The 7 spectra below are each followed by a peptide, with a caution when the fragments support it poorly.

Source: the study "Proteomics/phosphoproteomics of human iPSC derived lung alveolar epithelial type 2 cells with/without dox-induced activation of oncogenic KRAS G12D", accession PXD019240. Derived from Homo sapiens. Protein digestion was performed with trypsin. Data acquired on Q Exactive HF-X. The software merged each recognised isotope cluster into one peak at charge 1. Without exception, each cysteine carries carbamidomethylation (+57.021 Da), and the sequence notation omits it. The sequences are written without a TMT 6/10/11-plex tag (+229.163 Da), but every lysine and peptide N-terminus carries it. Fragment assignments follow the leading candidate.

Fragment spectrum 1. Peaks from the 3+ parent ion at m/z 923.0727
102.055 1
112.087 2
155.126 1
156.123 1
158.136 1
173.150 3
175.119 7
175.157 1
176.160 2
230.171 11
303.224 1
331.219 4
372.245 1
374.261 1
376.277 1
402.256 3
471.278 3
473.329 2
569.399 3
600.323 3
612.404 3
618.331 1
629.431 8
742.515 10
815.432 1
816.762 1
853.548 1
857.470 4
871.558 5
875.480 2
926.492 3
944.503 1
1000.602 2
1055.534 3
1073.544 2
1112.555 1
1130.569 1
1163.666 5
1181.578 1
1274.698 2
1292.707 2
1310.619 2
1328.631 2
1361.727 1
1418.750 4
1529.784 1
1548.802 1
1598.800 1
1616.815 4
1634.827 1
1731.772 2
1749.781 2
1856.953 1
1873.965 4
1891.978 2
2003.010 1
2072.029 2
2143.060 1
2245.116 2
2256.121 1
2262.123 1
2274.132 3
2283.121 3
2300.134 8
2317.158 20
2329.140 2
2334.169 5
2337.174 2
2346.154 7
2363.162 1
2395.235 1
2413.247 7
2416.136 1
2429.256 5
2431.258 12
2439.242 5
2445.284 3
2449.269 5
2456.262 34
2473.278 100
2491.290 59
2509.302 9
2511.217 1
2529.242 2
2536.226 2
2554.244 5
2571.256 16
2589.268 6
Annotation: none made
Best hit: not identified

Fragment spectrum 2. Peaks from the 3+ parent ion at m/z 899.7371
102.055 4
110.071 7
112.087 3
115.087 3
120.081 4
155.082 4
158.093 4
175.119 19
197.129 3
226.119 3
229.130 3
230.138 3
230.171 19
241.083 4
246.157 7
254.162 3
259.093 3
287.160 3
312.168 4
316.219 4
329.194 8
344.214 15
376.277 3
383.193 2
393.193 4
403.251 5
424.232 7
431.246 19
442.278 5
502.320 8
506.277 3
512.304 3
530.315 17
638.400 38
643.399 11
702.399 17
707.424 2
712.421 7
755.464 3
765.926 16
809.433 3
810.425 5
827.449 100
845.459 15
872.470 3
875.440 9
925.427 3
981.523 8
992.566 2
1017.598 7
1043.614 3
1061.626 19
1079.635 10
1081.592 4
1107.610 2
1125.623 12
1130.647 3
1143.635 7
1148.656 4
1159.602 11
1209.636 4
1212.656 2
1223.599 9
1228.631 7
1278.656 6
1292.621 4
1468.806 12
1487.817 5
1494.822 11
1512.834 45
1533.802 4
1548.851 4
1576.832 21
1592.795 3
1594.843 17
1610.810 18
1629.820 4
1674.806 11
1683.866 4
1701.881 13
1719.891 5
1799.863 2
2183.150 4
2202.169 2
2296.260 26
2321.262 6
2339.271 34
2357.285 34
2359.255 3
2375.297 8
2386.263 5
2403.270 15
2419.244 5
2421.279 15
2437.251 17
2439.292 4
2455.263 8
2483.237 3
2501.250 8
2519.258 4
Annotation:
mz,ion
175.119,y1
246.157,y2
393.193,y3
506.277,y4
702.399,y6
1223.599,y10
344.214,b1
431.246,b2
530.315,b3
643.399,b4
925.427,b6
158.093,y1-NH3
229.130,y2-NH3
329.194,y3-CH4SO
442.278,y4-CH4SO
638.400,y6-CH4SO
872.470,y8-H3PO4
1125.623,y10-H3PO4
1159.602,y10-CH4SO
1292.621,y11-H3PO4
1674.806,y15-H3PO4
512.304,b3-H2O
712.421,b5-H3PO4
827.449,b6-H3PO4
981.523,b8-H3PO4
1209.636,b10-H3PO4
316.219,a1
403.251,a2
502.320,a3
383.193,int. DPGL
112.087,R-NH3 immonium
230.171,intact tag
Best hit: NSVLS(+79.97)DPGLDS(+79.97)PRTS(+79.97)PVIM(+15.99)AR
Conf.: 0.85
Also possible: NSVLS(+79.97)DPGLDS(+79.97)PRT(+79.97)SPVIM(+15.99)AR - 0.10
Intensity explained: 41%; Protein match: Rho guanine nucleotide exchange factor 11 (ARHGEF11, O15085); Protein's organism: Homo sapiens

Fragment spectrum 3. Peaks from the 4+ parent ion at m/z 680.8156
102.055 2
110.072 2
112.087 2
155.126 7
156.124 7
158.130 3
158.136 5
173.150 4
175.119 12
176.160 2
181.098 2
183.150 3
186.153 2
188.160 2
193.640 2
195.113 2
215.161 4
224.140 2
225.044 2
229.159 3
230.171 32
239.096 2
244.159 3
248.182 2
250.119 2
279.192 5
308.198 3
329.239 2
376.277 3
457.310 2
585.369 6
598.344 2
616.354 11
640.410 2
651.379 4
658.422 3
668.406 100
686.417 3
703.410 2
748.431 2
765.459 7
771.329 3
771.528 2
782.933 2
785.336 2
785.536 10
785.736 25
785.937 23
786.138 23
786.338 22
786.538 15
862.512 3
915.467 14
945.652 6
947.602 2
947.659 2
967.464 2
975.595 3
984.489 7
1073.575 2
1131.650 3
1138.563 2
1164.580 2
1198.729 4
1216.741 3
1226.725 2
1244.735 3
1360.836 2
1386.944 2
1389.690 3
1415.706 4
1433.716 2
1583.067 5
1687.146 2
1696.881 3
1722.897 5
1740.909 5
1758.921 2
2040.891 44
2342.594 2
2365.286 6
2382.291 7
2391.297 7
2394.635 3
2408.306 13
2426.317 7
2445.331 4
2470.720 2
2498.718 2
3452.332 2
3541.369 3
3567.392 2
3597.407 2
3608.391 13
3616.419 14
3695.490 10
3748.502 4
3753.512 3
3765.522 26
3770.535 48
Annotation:
mz,ion
175.119,y1
244.159,y4^2+
616.354,y5
915.467,y8
193.640,b1^2+
457.310,b2
229.159,b2^2+
585.369,b3
1073.575,b7
598.344,y5-H2O
984.489,y9-H3PO4
668.406,b4-H3PO4
765.459,b5-H3PO4
862.512,b6-H3PO4
975.595,b7-H3PO4
308.198,int. PPI
102.055,E immonium
112.087,R-NH3 immonium
230.171,intact tag
Best hit: RAQT(+79.97)PPIS(+79.97)SLPTS(+79.97)PSDEVGRR
Conf.: 0.30
Also possible: RAQT(+79.97)PPISSLPT(+79.97)S(+79.97)PSDEVGRR - 0.30; RAQT(+79.97)PPISS(+79.97)LPTS(+79.97)PSDEVGRR - 0.25; other - 0.15
Protein match: Probable E3 ubiquitin-protein ligase HERC1 (HERC1, Q15751); Protein's organism: Homo sapiens

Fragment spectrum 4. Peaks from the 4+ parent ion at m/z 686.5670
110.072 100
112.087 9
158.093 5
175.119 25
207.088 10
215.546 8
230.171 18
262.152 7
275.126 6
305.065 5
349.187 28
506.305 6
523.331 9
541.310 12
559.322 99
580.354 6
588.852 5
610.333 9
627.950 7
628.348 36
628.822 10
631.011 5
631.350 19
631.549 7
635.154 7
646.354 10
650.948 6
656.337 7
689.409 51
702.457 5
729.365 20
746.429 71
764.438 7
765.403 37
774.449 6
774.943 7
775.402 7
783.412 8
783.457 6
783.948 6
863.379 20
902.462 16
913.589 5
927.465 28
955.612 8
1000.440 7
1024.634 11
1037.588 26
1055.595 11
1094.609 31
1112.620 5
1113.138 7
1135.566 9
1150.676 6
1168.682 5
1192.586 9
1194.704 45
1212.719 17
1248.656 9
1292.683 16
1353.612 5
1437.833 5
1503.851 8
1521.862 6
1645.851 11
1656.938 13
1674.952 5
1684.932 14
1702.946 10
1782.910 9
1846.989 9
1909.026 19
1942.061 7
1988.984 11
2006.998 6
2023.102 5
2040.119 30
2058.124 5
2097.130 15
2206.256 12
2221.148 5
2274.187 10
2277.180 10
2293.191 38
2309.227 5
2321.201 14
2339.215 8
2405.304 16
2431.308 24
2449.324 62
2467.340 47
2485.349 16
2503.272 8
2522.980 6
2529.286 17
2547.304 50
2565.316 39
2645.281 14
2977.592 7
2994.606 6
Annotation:
mz,ion
175.119,y1
262.152,y2
349.187,y3
559.322,y5
863.379,y7
1000.440,y8
1353.612,y12
702.457,b2
955.612,b4
158.093,y1-NH3
541.310,y5-H2O
628.348,y6-H3PO4
765.403,y7-H3PO4
902.462,y8-H3PO4
1024.634,b5-H3PO4
1292.683,b7-H3PO4
1645.851,b11-H3PO4
1782.910,b12-H3PO4
110.072,H immonium
112.087,R-NH3 immonium
230.171,intact tag
Best hit: DKPRS(+79.97)TS(+79.97)PAGQHHS(+79.97)PISSR
Conf.: 0.65
Also possible: DKPRST(+79.97)S(+79.97)PAGQHHS(+79.97)PISSR - 0.25; DKPRS(+79.97)T(+79.97)SPAGQHHS(+79.97)PISSR - 0.05
Protein match: Zinc finger CCCH domain-containing protein 13 (ZC3H13, Q5T200); Protein's organism: Homo sapiens

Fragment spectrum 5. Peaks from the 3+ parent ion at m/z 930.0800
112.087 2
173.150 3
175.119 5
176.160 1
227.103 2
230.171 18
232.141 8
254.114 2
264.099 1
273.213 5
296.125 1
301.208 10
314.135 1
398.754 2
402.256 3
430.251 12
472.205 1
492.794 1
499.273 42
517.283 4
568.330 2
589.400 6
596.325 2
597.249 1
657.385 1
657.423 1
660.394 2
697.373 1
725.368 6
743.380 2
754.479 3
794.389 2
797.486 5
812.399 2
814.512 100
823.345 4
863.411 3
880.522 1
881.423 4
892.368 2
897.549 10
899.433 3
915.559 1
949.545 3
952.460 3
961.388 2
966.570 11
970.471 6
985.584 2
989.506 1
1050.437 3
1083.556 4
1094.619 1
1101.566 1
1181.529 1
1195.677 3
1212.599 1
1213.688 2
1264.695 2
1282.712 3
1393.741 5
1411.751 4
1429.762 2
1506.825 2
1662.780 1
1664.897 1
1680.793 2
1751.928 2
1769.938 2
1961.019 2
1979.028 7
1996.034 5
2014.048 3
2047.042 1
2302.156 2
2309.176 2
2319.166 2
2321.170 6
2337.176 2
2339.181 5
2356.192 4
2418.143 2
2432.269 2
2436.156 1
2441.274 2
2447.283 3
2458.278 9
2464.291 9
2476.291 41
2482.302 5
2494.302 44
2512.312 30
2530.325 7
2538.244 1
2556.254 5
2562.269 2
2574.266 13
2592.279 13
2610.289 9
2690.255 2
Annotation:
mz,ion
175.119,y1
232.141,y2
589.400,y3
814.512,y5
915.559,y6
301.208,b1
430.251,b2
597.249,b3
823.345,b5
1181.529,b9
797.486,y5-NH3
897.549,y6-H2O
492.794,y7-H3PO4^2+
1213.688,y9-H3PO4
499.273,b3-H3PO4
596.325,b4-H3PO4
725.368,b5-H3PO4
812.399,b6-H3PO4
892.368,b6-H2O
899.433,b7-H3PO4
970.471,b8-H3PO4
1050.437,b8-H2O
1083.556,b9-H3PO4
1212.599,b10-H3PO4
273.213,a1
402.256,a2
227.103,int. PE
296.125,int. PES-H2O
314.135,int. PES
472.205,int. PESSA
112.087,R-NH3 immonium
230.171,intact tag
Best hit: AES(+79.97)PESSAIES(+79.97)TQS(+79.97)TPQKGR
Conf.: 0.55
Also possible: AES(+79.97)PESSAIES(+79.97)TQST(+79.97)PQKGR - 0.35
Protein match: Sister chromatid cohesion protein PDS5 homolog B (PDS5B, Q9NTI5); Protein's organism: Homo sapiens

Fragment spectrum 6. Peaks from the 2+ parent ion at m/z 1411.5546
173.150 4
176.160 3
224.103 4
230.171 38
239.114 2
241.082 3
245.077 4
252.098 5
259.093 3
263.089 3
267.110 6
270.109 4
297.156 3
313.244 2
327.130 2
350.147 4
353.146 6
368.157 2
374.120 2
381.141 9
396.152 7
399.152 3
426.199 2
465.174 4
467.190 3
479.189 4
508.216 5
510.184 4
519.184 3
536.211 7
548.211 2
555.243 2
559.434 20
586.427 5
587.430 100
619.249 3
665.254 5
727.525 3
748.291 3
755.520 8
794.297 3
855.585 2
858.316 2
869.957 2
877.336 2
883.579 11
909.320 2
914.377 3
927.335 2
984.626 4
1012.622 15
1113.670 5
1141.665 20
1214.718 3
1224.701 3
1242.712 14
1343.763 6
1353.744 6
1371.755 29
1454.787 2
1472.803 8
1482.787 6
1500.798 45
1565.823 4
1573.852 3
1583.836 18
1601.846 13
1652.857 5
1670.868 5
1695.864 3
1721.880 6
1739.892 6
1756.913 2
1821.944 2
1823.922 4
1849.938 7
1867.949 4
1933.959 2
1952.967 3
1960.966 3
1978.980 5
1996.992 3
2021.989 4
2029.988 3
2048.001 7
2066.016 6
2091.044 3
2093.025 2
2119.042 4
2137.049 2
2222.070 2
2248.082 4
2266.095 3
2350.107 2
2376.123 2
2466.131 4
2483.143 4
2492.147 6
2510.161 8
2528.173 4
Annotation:
mz,ion
263.089,y2
587.430,b1
755.520,b3
883.579,b4
1012.622,b5
1141.665,b6
1242.712,b7
1371.755,b8
1500.798,b9
1601.846,b10
245.077,y2-H2O
374.120,y3-H2O
1224.701,b7-H2O
1353.744,b8-H2O
1482.787,b9-H2O
1583.836,b10-H2O
1670.868,b11-H3PO4
559.434,a1
727.525,a3
855.585,a4
984.626,a5
1113.670,a6
1214.718,a7
1343.763,a8
1472.803,a9
1573.852,a10
241.082,int. EE-H2O
259.093,int. EE
297.156,int. PAQ
426.199,int. PAQE
555.243,int. PAQEE
230.171,intact tag
Best hit: KPAQEETEETS(+79.97)S(+79.97)QES(+79.97)AEED
Conf.: 0.95
Intensity explained: 61%; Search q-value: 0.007; Protein match: High mobility group protein HMGI-C (HMGA2, P52926); Protein's organism: Homo sapiens

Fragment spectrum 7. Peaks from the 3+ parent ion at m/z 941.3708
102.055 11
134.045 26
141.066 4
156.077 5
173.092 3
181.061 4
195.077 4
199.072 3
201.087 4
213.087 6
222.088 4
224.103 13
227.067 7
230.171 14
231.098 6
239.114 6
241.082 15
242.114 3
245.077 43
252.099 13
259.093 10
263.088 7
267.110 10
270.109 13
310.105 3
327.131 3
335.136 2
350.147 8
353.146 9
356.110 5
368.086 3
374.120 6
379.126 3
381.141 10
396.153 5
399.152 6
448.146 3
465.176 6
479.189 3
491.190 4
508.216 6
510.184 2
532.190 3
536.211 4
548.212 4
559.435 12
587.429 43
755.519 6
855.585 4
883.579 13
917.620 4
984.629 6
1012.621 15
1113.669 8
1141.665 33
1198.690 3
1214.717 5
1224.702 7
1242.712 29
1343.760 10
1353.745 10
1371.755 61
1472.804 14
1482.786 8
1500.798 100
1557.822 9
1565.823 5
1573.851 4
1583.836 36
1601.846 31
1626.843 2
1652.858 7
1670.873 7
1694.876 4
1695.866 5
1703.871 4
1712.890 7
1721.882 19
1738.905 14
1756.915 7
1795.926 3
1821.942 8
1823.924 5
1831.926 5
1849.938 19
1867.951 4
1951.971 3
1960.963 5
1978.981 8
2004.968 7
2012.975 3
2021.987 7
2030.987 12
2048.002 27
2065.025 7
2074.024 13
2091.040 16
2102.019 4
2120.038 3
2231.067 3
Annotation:
mz,ion
134.045,y1
263.088,y2
587.429,b1
755.519,b3
883.579,b4
1012.621,b5
1141.665,b6
1242.712,b7
1371.755,b8
1500.798,b9
1601.846,b10
245.077,y2-H2O
374.120,y3-H2O
532.190,y5-H3PO4
1224.702,b7-H2O
1353.745,b8-H2O
1482.786,b9-H2O
1583.836,b10-H2O
1670.873,b11-H3PO4
559.435,a1
855.585,a4
984.629,a5
1113.669,a6
1214.717,a7
1343.760,a8
1472.804,a9
1573.851,a10
173.092,int. AE-CO
201.087,int. AE
213.087,int. ET-H2O
231.098,int. ET
241.082,int. EE-H2O
259.093,int. EE
368.086,int. ES(+79.97)A
102.055,E immonium
230.171,intact tag
Best hit: KPAQEETEETS(+79.97)S(+79.97)QES(+79.97)AEED
Conf.: 0.90
Also possible: KPAQEETEET(+79.97)SS(+79.97)QES(+79.97)AEED - 0.05
Intensity explained: 59%; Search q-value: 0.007; Protein match: High mobility group protein HMGI-C (HMGA2, P52926); Protein's organism: Homo sapiens